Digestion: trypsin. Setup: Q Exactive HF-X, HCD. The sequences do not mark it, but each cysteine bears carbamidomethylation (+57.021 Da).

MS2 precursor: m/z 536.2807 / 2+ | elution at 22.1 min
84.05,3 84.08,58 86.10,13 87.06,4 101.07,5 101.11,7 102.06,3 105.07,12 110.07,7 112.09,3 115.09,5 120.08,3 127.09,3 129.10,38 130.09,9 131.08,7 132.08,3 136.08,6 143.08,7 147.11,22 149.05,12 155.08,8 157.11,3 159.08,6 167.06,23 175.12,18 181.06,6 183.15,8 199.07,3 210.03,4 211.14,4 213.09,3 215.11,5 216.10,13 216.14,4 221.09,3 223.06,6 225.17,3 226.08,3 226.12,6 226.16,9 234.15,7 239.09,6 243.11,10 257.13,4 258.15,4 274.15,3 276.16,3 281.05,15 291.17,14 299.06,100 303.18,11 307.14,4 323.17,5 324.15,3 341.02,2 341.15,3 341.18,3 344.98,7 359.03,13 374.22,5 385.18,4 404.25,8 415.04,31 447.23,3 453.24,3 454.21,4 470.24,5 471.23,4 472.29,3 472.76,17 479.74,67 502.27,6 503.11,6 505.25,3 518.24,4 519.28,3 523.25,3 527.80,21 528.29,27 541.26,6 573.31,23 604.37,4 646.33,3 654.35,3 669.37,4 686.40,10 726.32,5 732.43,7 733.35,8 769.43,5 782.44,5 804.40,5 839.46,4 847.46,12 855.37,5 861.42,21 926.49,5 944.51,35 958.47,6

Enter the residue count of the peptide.
Length: 10 residues.

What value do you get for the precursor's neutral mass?
1070.547 Da [(m/z − 1.00728) × 2].

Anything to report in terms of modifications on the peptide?
Negative.

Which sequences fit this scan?
* LPGASNQQTR, near certain

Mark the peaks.
y9^2 (479.74); y8 (861.42); y1 (175.12); Imm-L/I (86.10); y6 (733.35); a2 (183.15); y9 (958.47); y7 (804.40); Imm-Q (101.07); Imm-N (87.06); b2 (211.14); y9-17^2 (471.23); y2-18 (258.15); Imm-Q-17 (84.05); y5 (646.33); b6-17 (523.25); Imm-R-17 (112.09); y1-18 (157.11)
Probably mixed in: KPDQTVLGSK (2+), giving y1 (147.11); b2 (226.16); y2 (234.15); y3 (291.17); b3 (341.18); y4 (404.25); y6 (604.37); y7 (732.43); b7 (782.44); y8 (847.46); b9 (926.49); y9 (944.51)